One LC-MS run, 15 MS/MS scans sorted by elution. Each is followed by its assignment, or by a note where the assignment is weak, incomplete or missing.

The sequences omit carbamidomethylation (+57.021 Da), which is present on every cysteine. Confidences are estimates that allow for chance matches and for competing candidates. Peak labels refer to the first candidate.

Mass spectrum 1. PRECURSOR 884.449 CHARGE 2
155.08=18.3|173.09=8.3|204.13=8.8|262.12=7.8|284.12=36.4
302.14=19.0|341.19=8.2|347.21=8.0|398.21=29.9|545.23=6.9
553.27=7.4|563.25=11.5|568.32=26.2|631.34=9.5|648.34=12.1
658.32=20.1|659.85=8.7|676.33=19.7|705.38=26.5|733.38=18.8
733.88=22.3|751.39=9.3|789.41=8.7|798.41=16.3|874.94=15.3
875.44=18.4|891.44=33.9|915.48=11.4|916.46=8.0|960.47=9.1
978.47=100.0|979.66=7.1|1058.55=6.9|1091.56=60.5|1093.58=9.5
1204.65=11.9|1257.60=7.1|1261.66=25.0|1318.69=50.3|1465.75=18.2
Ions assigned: b2-H2O (155.08), b2 (173.09), y2 (204.13), int FGG (262.12), b3-H2O (284.12), b3 (302.14), y3 (341.19), y4 (398.21), b6-H2O (545.23), b6 (563.25), y6 (568.32), y13^2+ (631.34), a7 (648.34), b7-H2O (658.32), y14^2+ (659.85), b7 (676.33), y7 (705.38), y15^2+ (733.38), y15^2+ isotope (733.88), b8 (789.41), precursor-H2O^2+ (874.94), precursor-NH3^2+ (875.44), y9 (891.44), y10-H2O (960.47), y10 (978.47), y11 (1091.56), y12 (1204.65), y13 (1261.66), y14 (1318.69), y15 (1465.75)
Candidate sequences:
1) ATEFGGLISGEHGIGHGK isolated at M+1, 0.99
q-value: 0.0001
Protein's organism: Anaerostipes caccae

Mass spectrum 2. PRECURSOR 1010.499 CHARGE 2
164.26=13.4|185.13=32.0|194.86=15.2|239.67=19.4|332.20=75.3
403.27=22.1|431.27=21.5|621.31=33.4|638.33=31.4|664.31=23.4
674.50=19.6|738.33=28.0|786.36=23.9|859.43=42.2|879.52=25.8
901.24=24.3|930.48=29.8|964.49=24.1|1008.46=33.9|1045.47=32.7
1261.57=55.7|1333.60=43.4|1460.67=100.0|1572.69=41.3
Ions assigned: b2 (185.13), b3 (332.20), a4 (403.27), b4 (431.27), y15-NH3^2+ (786.36), y7 (859.43), y8 (930.48), y11 (1261.57), y14 (1460.67)
Candidate sequences:
1) ALFVQGAASEDAPVHEYSK isolated at M+1, 0.90
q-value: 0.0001
Protein's organism: Anaerostipes caccae

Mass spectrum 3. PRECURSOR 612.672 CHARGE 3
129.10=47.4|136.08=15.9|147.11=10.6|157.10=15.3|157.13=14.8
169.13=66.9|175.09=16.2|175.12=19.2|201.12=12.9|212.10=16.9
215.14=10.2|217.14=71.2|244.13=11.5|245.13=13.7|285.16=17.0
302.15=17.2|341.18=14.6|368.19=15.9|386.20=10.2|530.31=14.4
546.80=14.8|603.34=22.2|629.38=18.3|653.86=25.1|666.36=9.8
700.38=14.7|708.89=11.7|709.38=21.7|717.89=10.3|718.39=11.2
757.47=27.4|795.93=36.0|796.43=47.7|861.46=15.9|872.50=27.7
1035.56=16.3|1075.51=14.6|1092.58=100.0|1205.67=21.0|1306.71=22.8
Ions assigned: int GV-CO (129.10), imm Y (136.08), int GV (157.10), y1 (175.12), int TI (215.14), a2 (217.14), int DK (244.13), b2 (245.13), int GVQ (285.16), b3 (302.15), int GVQT (386.20), y4 (530.31), y9^2+ (546.80), y10^2+ (603.34), y5 (629.38), y11^2+ (653.86), y12-H2O^2+ (708.89), y12-NH3^2+ (709.38), y12^2+ (717.89), y12^2+ isotope (718.39), y6 (757.47), y14^2+ (795.93), y14^2+ isotope (796.43), y15^2+ (861.46), y7 (872.50), y8 (1035.56), y9 (1092.58), y10 (1205.67), y11 (1306.71)
Candidate sequences:
1) IMGVQTIGYDKVNQLR isolated at M+1, 0.99
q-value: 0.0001
Protein's organism: Anaerostipes caccae

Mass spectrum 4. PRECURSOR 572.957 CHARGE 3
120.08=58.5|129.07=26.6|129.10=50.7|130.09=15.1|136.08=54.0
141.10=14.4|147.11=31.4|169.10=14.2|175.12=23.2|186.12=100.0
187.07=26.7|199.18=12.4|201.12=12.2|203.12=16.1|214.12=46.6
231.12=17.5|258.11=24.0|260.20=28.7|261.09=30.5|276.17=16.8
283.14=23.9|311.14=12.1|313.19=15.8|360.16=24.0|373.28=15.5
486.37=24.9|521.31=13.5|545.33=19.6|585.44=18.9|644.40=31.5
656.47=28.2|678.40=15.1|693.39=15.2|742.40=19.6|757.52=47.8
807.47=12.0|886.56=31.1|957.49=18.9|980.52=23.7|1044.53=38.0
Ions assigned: y1 (175.12), a2 (186.12), b2 (214.12), b3 (313.19), int VME (360.16), y6-CH4SO (678.40), y6 (742.40), y8 (957.49), y9 (1044.53)
Candidate sequences:
1) NVVMEVSSQGLM(ox)LHR isolated at M+1, 0.75
2) none of these, 0.25

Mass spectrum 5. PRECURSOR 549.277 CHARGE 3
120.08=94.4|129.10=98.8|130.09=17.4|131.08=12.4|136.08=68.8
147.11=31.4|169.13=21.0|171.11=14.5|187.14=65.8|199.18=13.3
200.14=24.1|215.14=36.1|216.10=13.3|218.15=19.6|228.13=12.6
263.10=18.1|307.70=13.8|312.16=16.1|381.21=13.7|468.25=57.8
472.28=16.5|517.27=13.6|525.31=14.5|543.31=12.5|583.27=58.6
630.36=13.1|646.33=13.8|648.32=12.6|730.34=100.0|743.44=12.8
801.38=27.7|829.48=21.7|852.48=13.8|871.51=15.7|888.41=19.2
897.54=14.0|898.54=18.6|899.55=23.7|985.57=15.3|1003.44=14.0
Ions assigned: imm F (120.08), y1-H2O (129.10), y1-NH3 (130.09), imm Y (136.08), y1 (147.11), int AV (171.11), a2 (187.14), y2-H2O (200.14), b2 (215.14), y2 (218.15), int FD (263.10), y3 (381.21), y4 (468.25), b4 (472.28), b5-H2O (525.31), b5 (543.31), y5 (583.27), y6 (730.34), y7 (801.38), y8 (888.41), y9 (1003.44)
Candidate sequences:
1) TLKEAVDSAFDSYAK isolated at M+1, 0.99
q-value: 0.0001
Protein's organism: Anaerostipes caccae

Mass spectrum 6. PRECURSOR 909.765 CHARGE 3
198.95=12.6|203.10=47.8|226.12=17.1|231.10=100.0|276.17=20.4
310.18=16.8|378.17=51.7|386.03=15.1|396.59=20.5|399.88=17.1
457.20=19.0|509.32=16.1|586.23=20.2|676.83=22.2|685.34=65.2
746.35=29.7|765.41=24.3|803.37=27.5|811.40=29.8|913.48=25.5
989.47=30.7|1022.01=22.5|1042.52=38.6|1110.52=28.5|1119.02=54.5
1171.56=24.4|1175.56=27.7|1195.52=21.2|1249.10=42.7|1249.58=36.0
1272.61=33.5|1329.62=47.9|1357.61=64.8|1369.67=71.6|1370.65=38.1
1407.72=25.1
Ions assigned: a2 (203.10), b2 (231.10), int FK (276.17), y2 (310.18), b3 (378.17), int PTEE (457.20), y11-NH3^2+ (676.83), y11^2+ (685.34), y7 (913.48), y8 (1042.52), y9 (1171.56), y10 (1272.61), a11 (1329.62), b11 (1357.61), y11 (1369.67)
Candidate sequences:
1) TEFLFM(ox)DRDSVPTEEEQFKAYK isolated at M+1, 0.90
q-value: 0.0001
Protein's organism: Anaerostipes caccae

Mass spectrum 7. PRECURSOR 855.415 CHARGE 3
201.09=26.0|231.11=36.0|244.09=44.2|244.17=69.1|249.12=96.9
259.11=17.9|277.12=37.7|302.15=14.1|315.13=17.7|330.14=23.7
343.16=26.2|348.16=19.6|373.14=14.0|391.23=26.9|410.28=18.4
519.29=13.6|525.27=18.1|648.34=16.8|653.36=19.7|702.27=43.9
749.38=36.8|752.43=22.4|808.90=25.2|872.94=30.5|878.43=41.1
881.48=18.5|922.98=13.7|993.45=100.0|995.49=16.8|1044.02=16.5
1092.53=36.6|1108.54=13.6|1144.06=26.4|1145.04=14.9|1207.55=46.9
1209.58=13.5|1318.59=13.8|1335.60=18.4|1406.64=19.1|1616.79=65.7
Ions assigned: int AE (201.09), int EN (244.09), y2 (244.17), a2 (249.12), b2-H2O (259.11), b2 (277.12), int AEN (315.13), b3-H2O (330.14), int NEV (343.16), b3 (348.16), int ENE (373.14), y3 (391.23), y4 (519.29), int PLAQD (525.27), y5 (648.34), b6-H2O (702.27), y6 (749.38), y14^2+ (808.90), y15^2+ (872.94), y7 (878.43), y8 (993.45), y18^2+ (1044.02), y9 (1092.53), y19^2+ (1108.54), y20^2+ (1144.06), y10 (1207.55), y11-NH3 (1318.59), y11 (1335.60), y12 (1406.64), y14 (1616.79)
Candidate sequences:
1) EFAENEVKPLAQDVDETEQFPK isolated at M+1, 0.99
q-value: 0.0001
Protein's organism: Anaerostipes caccae

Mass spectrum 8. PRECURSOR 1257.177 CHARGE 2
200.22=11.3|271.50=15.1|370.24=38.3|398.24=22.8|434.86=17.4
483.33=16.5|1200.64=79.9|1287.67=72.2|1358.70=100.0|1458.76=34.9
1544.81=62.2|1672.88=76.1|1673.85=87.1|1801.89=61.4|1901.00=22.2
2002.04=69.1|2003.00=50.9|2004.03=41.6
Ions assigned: a5 (370.24), b5 (398.24), y11 (1200.64), y12 (1287.67), y13 (1358.70), y15 (1544.81), y17 (1672.88), y18 (1801.89), y19 (1901.00), y20 (2002.04)
Candidate sequences:
1) GGIGLITVEGASVASPQGSLSTNQLR isolated at M+1, 0.90
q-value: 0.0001
Protein's organism: Anaerostipes caccae

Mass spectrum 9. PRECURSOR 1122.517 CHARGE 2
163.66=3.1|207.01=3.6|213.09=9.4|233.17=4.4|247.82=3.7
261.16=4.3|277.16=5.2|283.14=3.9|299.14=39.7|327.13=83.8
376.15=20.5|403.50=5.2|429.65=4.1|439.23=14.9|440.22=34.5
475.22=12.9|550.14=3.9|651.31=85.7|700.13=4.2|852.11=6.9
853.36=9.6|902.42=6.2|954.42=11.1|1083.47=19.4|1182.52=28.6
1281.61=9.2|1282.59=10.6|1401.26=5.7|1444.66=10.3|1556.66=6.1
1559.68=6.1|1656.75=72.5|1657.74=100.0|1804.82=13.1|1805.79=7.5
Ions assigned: int PD (213.09), int LF-CO (233.17), int LF (261.16), int YL (277.16), a2 (299.14), b2 (327.13), int PDY (376.15), y3 (439.23), b3 (440.22), int PDYV (475.22), y5 (651.31), y7 (853.36), y15^2+ (902.42), y8 (954.42), y9 (1083.47), y10 (1182.52), y11 (1281.61), y12 (1444.66), y13 (1559.68), y14 (1656.75), y14 isotope (1657.74), b15 (1804.82)
Candidate sequences:
1) YYLFPDYVVETSDPDYTR isolated at M+1, 0.99
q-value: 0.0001
Protein's organism: Anaerostipes caccae

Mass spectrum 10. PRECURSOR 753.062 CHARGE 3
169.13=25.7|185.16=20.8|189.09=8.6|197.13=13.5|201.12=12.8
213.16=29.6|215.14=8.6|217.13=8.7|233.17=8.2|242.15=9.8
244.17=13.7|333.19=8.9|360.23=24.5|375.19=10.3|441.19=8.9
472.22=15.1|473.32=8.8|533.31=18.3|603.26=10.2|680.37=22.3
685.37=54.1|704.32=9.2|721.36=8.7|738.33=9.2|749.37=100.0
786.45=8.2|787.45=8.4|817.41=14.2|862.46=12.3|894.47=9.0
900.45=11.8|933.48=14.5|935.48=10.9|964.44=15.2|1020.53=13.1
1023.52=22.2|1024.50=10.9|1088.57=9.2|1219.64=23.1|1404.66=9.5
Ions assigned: a2 (185.16), b2 (213.16), b3 (360.23), y6^2+ (375.19), int IPM(ox)N (472.22), b4 (473.32), int PM(ox)NLM (603.26), y6-CH4SO (685.37), y6 (749.37), b8 (786.45), b8 isotope (787.45), y7 (862.46), y8 (933.48), y9 (1020.53), b11 (1088.57)
Candidate sequences:
1) VLFLQGGASSQFSAIPM(ox)NLMK isolated at M+2, 0.45
2) VLFLQGGASSQFSAIPMNLM(ox)K isolated at M+2, 0.40
3) none of these, 0.15
Localization is not certain.
Protein's organism: Anaerostipes caccae

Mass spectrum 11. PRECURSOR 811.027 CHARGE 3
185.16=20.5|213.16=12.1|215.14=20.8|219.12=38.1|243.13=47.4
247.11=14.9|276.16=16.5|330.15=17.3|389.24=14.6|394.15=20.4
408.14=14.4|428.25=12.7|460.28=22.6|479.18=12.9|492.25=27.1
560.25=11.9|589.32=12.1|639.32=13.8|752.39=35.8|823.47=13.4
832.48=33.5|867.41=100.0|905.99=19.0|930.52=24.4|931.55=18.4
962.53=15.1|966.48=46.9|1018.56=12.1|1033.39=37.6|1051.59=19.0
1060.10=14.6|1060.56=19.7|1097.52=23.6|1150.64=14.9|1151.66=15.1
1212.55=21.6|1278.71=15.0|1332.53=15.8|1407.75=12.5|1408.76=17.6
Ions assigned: a2 (215.14), b2 (243.13), y2 (276.16), y3 (389.24), int DYE (408.14), y4 (460.28), int DYEA (479.18), b4 (560.25), y5 (589.32), y6 (752.39), y7 (867.41), y8 (966.48), b8 (1033.39), y9 (1097.52), y10 (1212.55), b11 (1332.53)
Candidate sequences:
1) IEMWDNEDLADMVDYEALEK isolated at M+2, 0.99
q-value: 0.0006
Protein's organism: Anaerostipes caccae

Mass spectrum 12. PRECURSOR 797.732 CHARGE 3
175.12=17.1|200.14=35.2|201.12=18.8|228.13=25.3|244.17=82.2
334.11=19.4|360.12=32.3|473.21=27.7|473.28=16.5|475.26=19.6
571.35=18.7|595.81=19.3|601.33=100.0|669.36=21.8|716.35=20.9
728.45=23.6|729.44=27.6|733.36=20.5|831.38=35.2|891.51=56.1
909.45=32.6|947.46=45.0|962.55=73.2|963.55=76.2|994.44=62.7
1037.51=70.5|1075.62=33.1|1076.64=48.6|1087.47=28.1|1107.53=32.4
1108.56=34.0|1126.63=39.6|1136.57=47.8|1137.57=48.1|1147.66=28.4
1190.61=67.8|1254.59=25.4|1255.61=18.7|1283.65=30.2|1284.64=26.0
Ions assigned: a2 (200.14), b2 (228.13), y2 (244.17), y5 (571.35), y10^2+ (595.81), b10 (1087.47), y10 (1190.61)
Candidate sequences:
1) NLGGIEEMNEIPDM(ox)IFIVDPK isolated at M+1, 0.60
2) NLGGIEEMNEIP(ox)DMIFIVDPK isolated at M+1, 0.20
3) none of these, 0.20
Localization is not certain.

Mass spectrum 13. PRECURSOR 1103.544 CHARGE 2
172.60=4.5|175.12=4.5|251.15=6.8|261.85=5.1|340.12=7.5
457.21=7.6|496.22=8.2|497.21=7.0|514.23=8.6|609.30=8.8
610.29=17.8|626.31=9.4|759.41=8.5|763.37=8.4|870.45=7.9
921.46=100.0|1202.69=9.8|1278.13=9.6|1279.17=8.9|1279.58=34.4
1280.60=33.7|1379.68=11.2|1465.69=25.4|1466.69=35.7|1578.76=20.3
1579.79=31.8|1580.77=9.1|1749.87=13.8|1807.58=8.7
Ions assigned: y1 (175.12), b4-H2O (340.12), b5 (457.21), b6-H2O (496.22), b6-NH3 (497.21), b6 (514.23), b7-H2O (609.30), b7-NH3 (610.29), y8 (921.46), y11 (1279.58), y13 (1465.69), y13 isotope (1466.69), y14 (1578.76)
Candidate sequences:
1) EGGNVGIISVGWDPGMFSLNR isolated at M+1, 0.90
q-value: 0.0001
Protein's organism: Anaerostipes caccae

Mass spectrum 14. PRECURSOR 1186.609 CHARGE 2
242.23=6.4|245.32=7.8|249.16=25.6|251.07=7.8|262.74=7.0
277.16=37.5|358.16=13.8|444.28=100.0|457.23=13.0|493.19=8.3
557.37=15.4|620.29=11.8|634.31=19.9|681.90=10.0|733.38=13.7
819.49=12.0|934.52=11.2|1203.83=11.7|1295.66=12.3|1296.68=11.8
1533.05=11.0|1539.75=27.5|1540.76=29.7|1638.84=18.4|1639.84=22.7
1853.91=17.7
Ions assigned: a2 (249.16), b2 (277.16), int IED (358.16), y4 (444.28), int IEDV (457.23), int VDDY (493.19), y5 (557.37), b5 (634.31), b6 (733.38), y7 (819.49), y8 (934.52), y13 (1539.75), y13 isotope (1540.76), y14 (1638.84), y14 isotope (1639.84)
Candidate sequences:
1) LYIEDVVDEFVDDYVIPTVK isolated at M+1, 0.90
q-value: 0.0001
Protein's organism: Anaerostipes caccae

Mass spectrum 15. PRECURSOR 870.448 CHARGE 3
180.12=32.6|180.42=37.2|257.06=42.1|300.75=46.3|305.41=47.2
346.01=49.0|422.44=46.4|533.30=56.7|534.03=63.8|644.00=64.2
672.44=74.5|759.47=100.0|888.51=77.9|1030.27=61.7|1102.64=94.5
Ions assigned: y6 (672.44), y7 (759.47), y8 (888.51), y10 (1102.64)
Candidate sequences:
1) GLSFDEAMEELQGVTLESIVIATR isolated at M+1, 0.60
2) none of these, 0.40

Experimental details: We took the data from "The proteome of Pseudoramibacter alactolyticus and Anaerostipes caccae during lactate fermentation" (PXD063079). Organisms in this study: Anaerostipes caccae and Pseudoramibacter alactolyticus. Recorded for this sample: material: cells; time: mid-exponential phase. The protease here was trypsin. Fragmentation by HCD; spectra measured on Q Exactive.